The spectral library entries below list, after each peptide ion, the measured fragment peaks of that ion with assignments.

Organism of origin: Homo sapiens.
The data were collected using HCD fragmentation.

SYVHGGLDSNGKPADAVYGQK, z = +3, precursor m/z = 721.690
110.07 : 151 "immonium H"
120.24 : 22
129.10 : 386 "y1-H2O"
136.08 : 54 "immonium Y"
147.11 : 33 "y1"
177.86 : 28
181.60 : 26
186.13 : 157 "int(GK)"
195.09 : 36 "int(HG)"
223.11 : 209 "a2"
251.10 : 234 "b2"
271.45 : 36
279.14 : 37
283.14 : 48
296.91 : 36
312.44 : 36
313.03 : 80
332.19 : 68 "y3"
355.16 : 67 "int(PADA)"
408.51 : 36
420.51 : 36
459.24 : 45 "a4"
471.47 : 46
474.75 : 155 "y9²⁺"
487.23 : 167 "b4"
495.26 : 69 "y4"
605.30 : 175 "y18³⁺"
615.41 : 41
638.33 : 59 "y19³⁺"
639.00 : 57
665.36 : 74 "y6"
829.39 : 91 "b8"
838.91 : 283 "y17²⁺"
852.45 : 47
866.42 : 52
907.45 : 217 "y18²⁺"
948.48 : 999 "y9"
1087.49 : 90 "b11"
Match confidence: 99%

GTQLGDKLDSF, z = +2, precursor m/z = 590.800
110.41 : 40
113.07 : 159
120.08 : 841 "immonium F"
129.07 : 177
129.10 : 417
130.09 : 26
131.08 : 151 "a2"
141.07 : 999 "b2-H2O"
141.10 : 264
158.09 : 159
159.08 : 158 "b2"
166.09 : 899 "y1"
169.10 : 299
169.13 : 315
175.07 : 56 "int(DS-CO)"
175.12 : 26
185.17 : 48
196.15 : 130
197.13 : 499
203.07 : 120 "int(DS)"
207.11 : 137
208.07 : 32
212.10 : 113 "int(TQ-H2O)"
214.16 : 143 "int(QL-CO)"
224.14 : 86
225.13 : 87
226.12 : 134
230.12 : 102 "int(TQ)"
235.11 : 97 "y2-H2O"
241.13 : 83
242.15 : 44 "int(QL)"
244.13 : 50 "int(DK)"
253.12 : 495 "y2"
268.17 : 134
269.13 : 851 "b3-H2O"
283.14 : 178
284.01 : 51
287.14 : 505 "b3"
288.20 : 41
289.21 : 52
293.16 : 33
301.15 : 90 "int(GDK)"
304.13 : 43
310.18 : 25
337.19 : 29
350.14 : 31 "y3-H2O"
353.15 : 34
353.26 : 39
357.22 : 50 "int(DKL)"
372.22 : 26 "a4"
382.21 : 37 "b4-H2O"
386.24 : 37
396.23 : 284
398.18 : 27
400.23 : 56 "b4"
414.24 : 444 "int(LGDK)"
422.21 : 29
426.12 : 97
441.62 : 41
441.68 : 31
444.25 : 30
474.26 : 27
494.25 : 34
502.76 : 127 "y9-H2O²⁺"
503.76 : 36
509.31 : 44
510.31 : 47
527.32 : 52
529.27 : 362
559.28 : 29
574.30 : 31
598.29 : 50
600.18 : 171
609.33 : 132 "y5"
616.30 : 213
620.35 : 45
638.35 : 37
642.35 : 157
643.34 : 88
715.22 : 31
724.36 : 131 "y6"
729.38 : 114
745.36 : 28
753.38 : 92
763.36 : 248 "y7-H2O"
764.38 : 181
781.38 : 755 "y7"
796.45 : 28
802.25 : 295
813.46 : 30 "b8"
840.42 : 34
876.45 : 38 "y8-H2O"
894.46 : 225 "y8"
895.46 : 235 "y8+i"
915.33 : 508
917.33 : 97
928.48 : 130 "b9"
1005.51 : 83
1014.40 : 288
1016.38 : 43
Match confidence: 99%

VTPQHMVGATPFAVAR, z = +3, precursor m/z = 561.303
110.07 : 204 "immonium H"
120.08 : 28 "immonium F"
128.11 : 307
129.10 : 62
136.08 : 64
138.09 : 37
143.12 : 22
155.12 : 37
158.09 : 24 "y1-NH3"
173.13 : 566 "a2"
175.12 : 194 "y1"
190.05 : 76
201.12 : 389 "b2"
203.12 : 47
204.13 : 60
212.10 : 22
217.13 : 138 "int(PF-CO)"
226.12 : 102 "int(PQ)"
240.14 : 22
245.13 : 73 "int(PF)"
246.16 : 56 "y2"
269.11 : 103 "int(HM)"
272.17 : 28
276.11 : 26
283.15 : 32
315.17 : 23
316.17 : 63 "int(PFA)"
330.70 : 535 "y6²⁺"
345.23 : 130 "y3"
347.18 : 28
347.68 : 29
361.18 : 59
363.18 : 197 "int(PQH)"
369.20 : 63
371.00 : 93
381.22 : 29 "y7²⁺"
387.16 : 34
389.01 : 30
397.70 : 22
402.70 : 92
411.70 : 82
415.23 : 22 "int(PFAV)"
416.26 : 365 "y4"
425.16 : 98
436.23 : 65
447.23 : 23
451.22 : 57
453.23 : 23
474.03 : 94
482.28 : 28
488.59 : 81
494.22 : 169 "int(PQHM)"
524.22 : 23
544.26 : 25
552.28 : 89
552.78 : 99
563.34 : 323 "y5"
579.27 : 22
583.33 : 106
593.29 : 179 "int(PQHMV)"
599.30 : 83
619.83 : 35 "y12-H2O²⁺"
628.84 : 248 "y12²⁺"
643.36 : 60 "y6-NH3"
650.31 : 78 "int(PQHMVG)"
660.39 : 999 "y6"
676.34 : 31
684.36 : 30
693.36 : 25
694.35 : 86 "b6"
697.85 : 61
711.39 : 78
721.35 : 144
724.35 : 22
732.38 : 34 "y14-H2O²⁺"
732.89 : 55 "y14-NH3²⁺"
734.42 : 30
741.39 : 266 "y14²⁺"
761.44 : 100 "y7"
762.43 : 35
791.91 : 60 "y15²⁺"
794.40 : 24
795.38 : 24
804.38 : 62
814.44 : 24
822.40 : 149
832.46 : 85 "y8"
845.46 : 24
851.43 : 27
856.43 : 75
871.48 : 29 "y9-H2O"
889.49 : 486 "y9"
921.46 : 84 "b9"
923.44 : 25
968.53 : 54
969.53 : 63
988.56 : 318 "y10"
1004.50 : 26 "b10-H2O"
1119.60 : 165 "y11"
1256.65 : 90 "y12"
Match confidence: 99%